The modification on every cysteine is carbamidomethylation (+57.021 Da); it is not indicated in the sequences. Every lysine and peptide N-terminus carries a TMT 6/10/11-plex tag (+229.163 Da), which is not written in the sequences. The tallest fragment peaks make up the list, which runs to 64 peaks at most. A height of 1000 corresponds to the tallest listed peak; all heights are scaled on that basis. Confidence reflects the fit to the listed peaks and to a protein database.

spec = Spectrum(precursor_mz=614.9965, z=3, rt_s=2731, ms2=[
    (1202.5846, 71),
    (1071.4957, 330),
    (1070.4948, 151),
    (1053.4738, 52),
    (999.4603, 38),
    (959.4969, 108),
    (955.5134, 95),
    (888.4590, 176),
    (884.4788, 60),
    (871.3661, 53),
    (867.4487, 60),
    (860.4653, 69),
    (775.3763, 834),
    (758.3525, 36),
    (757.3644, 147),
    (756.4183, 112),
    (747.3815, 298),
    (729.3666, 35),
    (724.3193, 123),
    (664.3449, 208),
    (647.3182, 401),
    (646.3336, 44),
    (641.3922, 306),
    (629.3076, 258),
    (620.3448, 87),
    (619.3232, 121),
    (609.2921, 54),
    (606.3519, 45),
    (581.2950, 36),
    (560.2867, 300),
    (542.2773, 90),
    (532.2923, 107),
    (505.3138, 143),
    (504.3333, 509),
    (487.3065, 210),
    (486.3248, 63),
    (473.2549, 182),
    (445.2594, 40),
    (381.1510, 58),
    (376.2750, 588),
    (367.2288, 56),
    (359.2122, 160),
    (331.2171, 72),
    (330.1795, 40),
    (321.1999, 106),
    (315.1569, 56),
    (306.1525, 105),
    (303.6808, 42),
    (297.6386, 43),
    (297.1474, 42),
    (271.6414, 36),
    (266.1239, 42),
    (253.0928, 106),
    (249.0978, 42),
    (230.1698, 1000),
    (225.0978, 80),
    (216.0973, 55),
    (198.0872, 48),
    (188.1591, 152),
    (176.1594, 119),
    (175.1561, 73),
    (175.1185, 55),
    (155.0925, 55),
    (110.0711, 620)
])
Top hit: ENSSQIAQDHQK
Est. probability: 99%
Mods: only the fixed ones; Share of listed intensity explained: 77%; Bond coverage: 11 of 11; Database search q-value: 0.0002; From protein: Tyrosine-protein kinase BAZ1B (BAZ1B, Q9UIG0); Protein positions: 164-175; Taxon: Homo sapiens; Precursor neutral mass: 1841.968 Da
Fragment ions: 110.07 [immonium H] | 198.09 [internal SQ-H2O] | 216.10 [internal SQ] | 225.10 [internal DH-CO] | 230.17 [tag ion] | 253.09 [internal DH] | 266.12 [internal HQ] | 321.20 [y3++] | 331.22 [a1+] | 359.21 [b1+] | 376.28 [y1+] | 381.15 [internal QDH] | 445.26 [a2+] | 473.25 [b2+] | 486.32 [y2-H2O+] | 487.31 [y2-NH3+] | 504.33 [y2+] | 532.29 [a3+] | 542.28 [b3-H2O+] | 560.29 [b3+] | 619.32 [a4+] | 629.31 [b4-H2O+] | 641.39 [y3+] | 647.32 [b4+] | 747.38 [a5+] | 756.42 [y4+] | 757.36 [b5-H2O+] | 758.35 [b5-NH3+] | 775.38 [b5+] | 860.47 [a6+] | 867.45 [y5-NH3+] | 884.48 [y5+] | 888.46 [b6+] | 955.51 [y6+] | 959.50 [b7+] | 1202.58 [b9+]

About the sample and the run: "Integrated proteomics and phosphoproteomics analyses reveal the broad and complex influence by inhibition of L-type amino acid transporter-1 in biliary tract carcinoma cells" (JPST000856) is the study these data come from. Taxon: Homo sapiens. Recorded for this sample: strain: KKU-213; material: biliary tract cancer cells; extract: whole proteome. Peptides were produced with trypsin as the protease. The measurements were made on Q Exactive.